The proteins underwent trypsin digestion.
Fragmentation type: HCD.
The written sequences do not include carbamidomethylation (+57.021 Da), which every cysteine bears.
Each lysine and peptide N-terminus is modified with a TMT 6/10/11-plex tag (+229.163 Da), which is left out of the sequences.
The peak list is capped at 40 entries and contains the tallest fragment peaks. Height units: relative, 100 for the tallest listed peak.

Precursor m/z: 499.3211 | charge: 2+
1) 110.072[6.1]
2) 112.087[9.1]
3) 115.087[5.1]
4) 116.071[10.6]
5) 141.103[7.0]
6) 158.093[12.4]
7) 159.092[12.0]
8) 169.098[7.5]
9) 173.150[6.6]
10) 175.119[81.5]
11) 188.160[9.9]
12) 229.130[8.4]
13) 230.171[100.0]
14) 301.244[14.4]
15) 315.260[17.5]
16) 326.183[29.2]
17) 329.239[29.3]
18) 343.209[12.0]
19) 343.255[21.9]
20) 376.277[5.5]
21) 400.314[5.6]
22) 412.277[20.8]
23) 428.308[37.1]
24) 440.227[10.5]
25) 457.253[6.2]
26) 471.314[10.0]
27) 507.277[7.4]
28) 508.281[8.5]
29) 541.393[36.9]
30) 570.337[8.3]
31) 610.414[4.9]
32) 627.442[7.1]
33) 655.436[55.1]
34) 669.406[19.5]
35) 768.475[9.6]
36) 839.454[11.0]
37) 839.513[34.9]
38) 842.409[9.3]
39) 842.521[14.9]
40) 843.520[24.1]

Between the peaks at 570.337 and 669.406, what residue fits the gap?
The spacing of 99.069 matches valine (V), whose residue mass is 99.068.

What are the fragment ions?
mz,ion
230.171,intact tag
175.119,y1
655.436,b4
428.308,b2
541.393,b3
329.239,b1
326.183,y3-NH3
669.406,y6
301.244,a1
158.093,y1-NH3
343.209,y3
440.227,y4-NH3
112.087,immonium R-NH3
229.130,y4^2
570.337,y5
169.098,int. PA
627.442,a4
141.103,int. PA-CO
457.253,y4
400.314,a2

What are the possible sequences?
VVLNPAR, secure

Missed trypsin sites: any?
No missed cleavages.

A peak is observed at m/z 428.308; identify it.
m/z 428.308: b2, the first 2 residues (VV), charge 1+.

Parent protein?
Elongation factor G, mitochondrial (mEFG1, Q9VM33), residues 335 to 341.